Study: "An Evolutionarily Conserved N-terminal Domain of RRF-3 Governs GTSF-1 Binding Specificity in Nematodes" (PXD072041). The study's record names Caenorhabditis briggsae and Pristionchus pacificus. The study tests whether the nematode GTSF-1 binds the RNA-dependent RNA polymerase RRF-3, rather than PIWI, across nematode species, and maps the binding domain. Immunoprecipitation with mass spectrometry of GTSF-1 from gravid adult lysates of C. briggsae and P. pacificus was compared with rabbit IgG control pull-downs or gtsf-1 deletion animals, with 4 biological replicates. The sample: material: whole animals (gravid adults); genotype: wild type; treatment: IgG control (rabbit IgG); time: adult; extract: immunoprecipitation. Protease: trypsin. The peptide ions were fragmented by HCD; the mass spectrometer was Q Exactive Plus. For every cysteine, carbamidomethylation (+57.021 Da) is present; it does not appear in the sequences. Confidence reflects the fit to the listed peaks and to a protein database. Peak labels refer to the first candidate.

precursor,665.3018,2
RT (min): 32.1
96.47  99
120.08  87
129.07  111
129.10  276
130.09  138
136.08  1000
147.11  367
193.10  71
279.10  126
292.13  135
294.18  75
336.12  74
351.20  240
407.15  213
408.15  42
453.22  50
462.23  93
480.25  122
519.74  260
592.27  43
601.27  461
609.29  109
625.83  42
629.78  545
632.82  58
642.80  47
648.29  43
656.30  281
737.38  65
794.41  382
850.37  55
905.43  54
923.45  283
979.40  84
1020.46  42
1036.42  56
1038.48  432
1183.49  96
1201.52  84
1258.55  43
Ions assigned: y_1 147.11; y_2 294.18; y_3 351.20; y_4 480.25; y_5 609.29; y_6 737.38; y_7 794.41; y_8 923.45; y_8(2+) 462.23; y_9 1038.48; y_9(2+) 519.74; y_10(2+) 601.27; y_11 1258.55; y_11(2+) 629.78; b_2 129.07; b_3 292.13; b_4 407.15; b_8 850.37; b_9 979.40; b_10 1036.42; b_11 1183.49; y_1-H2O 129.10; y_1-NH3 130.09; y_8-H2O 905.43; y_8-H2O(2+) 453.22; y_9-H2O 1020.46; prec-H2O(2+) 656.30; int YD 279.10; int GYD 336.12; immonium F 120.08; immonium Y 136.08
Peptide: AGYDEGKEEGFK (0.99)
Modified residues: none
Theoretical neutral mass: 1328.5885 Da
Explained intensity: 92%
Protein's organism: Pristionchus pacificus
Observed mass: 1328.589 Da
Residues the ladder does not order: none